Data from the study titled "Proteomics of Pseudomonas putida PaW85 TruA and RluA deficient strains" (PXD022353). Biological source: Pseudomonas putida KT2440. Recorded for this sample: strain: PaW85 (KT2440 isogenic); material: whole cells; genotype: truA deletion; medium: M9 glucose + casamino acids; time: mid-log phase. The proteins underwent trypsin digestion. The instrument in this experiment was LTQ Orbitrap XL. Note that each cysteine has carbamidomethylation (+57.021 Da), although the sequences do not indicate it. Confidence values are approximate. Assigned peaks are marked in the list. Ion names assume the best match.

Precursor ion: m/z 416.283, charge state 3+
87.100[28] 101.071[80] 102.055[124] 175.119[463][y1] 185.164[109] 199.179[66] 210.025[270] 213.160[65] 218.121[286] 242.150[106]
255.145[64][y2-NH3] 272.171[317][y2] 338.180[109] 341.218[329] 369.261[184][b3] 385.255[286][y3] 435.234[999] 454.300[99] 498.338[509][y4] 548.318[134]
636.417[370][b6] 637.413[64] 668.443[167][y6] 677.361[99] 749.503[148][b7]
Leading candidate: VRLPLGLLLPR (very strong, 99%)
Molecular formula: C59H107N17O12
Calculated monoisotopic mass: 1245.8285 Da
Intensity explained: 46%
Bond coverage: 7 of 10
Source protein: histidine kinase (envZ, Q88R86)
Location: 424-434
Precursor neutral mass: 1245.827 Da